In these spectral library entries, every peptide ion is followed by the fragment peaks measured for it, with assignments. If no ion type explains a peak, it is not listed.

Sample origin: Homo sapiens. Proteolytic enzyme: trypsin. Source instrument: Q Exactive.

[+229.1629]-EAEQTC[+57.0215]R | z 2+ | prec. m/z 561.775
[112.087,21] "Imm-R-NH3"
[133.043,34] "Imm-C(cam)"
[158.092,39] "y1-NH3+"
[175.119,85] "y1+"
[201.087,26] "int. AE"
[230.170,69] "cleaved tag"
[262.086,12] "int. TC[+57.0215]"
[318.123,40] "y2-NH3+"
[331.217,25] "a1+"
[335.149,15] "y2+"
[359.212,48] "b1+"
[402.254,17] "a2+"
[419.170,14] "y3-NH3+"
[430.249,52] "b2+"
[436.197,12] "y3+"
[531.296,26] "a3+"
[559.292,100] "b3+"
[564.256,35] "y4+"
[659.356,23] "a4+"
[687.351,76] "b4+"
[693.300,14] "y5+"
[760.407,11] "a5+"
[764.335,54] "y6+"
[770.387,19] "b5-H2O+"
[788.398,19] "b5+"
Confidence: very strong, 99%

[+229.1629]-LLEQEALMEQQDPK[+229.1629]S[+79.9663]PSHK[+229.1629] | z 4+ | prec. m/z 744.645
[110.071,21] "Imm-H"
[230.170,86] "cleaved tag"
[240.097,19] "int. EQ-H2O"
[257.170,14] "y2++"
[258.108,15] "int. EQ"
[315.259,10] "a1+"
[343.253,29] "b1+"
[376.275,43] "y1+"
[455.316,32] "int. PK[+229.1629]"
[456.338,42] "b2+"
[513.333,22] "y2+"
[585.379,61] "b3+"
[600.364,9] "y3+"
[610.878,100] "y7-H3PO4++"
[668.390,9] "y8-H3PO4++"
[697.418,25] "y4+"
[713.437,55] "b4+"
[766.439,22] "y5-H3PO4+"
[814.485,17] "a5+"
[842.480,76] "b5+"
[860.970,9] "y11-H3PO4++"
[885.521,13] "a6+"
[913.517,98] "b6+"
[1026.600,33] "b7+"
Confidence: very strong, 99%